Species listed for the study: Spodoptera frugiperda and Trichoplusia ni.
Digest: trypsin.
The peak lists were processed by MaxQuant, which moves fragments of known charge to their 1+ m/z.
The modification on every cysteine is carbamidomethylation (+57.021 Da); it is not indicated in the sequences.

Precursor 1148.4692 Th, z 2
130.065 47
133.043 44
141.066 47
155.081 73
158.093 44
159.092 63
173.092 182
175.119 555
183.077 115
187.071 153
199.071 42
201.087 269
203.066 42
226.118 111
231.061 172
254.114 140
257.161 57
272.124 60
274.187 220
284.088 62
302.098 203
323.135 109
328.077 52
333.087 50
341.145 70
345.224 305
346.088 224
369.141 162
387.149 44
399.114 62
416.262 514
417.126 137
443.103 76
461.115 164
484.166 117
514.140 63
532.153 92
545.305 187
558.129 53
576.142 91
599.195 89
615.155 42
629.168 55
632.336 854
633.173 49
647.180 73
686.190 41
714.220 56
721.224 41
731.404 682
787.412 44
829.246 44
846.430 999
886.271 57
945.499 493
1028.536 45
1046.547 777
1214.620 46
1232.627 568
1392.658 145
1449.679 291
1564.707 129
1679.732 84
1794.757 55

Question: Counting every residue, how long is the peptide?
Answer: 21 residues.

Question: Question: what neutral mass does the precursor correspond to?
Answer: 2294.924 Da, from (m/z − 1.00728) × 2.

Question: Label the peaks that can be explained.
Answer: 133.04 -> immonium C(cam); 158.09 -> y1-NH3; 159.09 -> immonium W; 173.09 -> a2; 175.12 -> y1; 183.08 -> b2-H2O; 187.07 -> int(AD); 201.09 -> b2; 203.07 -> int(DD-CO); 231.06 -> int(DD); 254.11 -> b3-H2O; 257.16 -> y2-NH3; 272.12 -> b3; 274.19 -> y2; 302.10 -> int(ADD); 333.09 -> int(DGC); 345.22 -> y3; 346.09 -> int(DDD); 369.14 -> b4-H2O; 387.15 -> b4; 416.26 -> y4; 417.13 -> int(ADDD); 461.12 -> int(DDDD); 484.17 -> b5-H2O; 545.31 -> y5; 599.20 -> b6-H2O; 632.34 -> y6; 714.22 -> b7-H2O; 731.40 -> y7; 829.25 -> b8-H2O; 846.43 -> y8; 886.27 -> b9-H2O; 945.50 -> y9; 1028.54 -> y10-H2O; 1046.55 -> y10; 1214.62 -> y11-H2O; 1232.63 -> y11; 1392.66 -> y12; 1449.68 -> y13; 1564.71 -> y14; 1679.73 -> y15; 1794.76 -> y16

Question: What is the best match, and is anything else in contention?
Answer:
- EAADDDDDGCWTVDVSEAAVR	confident, 99%

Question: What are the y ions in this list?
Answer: y1, y2, y3, y4, y5, y6, y7, y8, y9, y10, y11, y12, y13, y14, y15 and y16.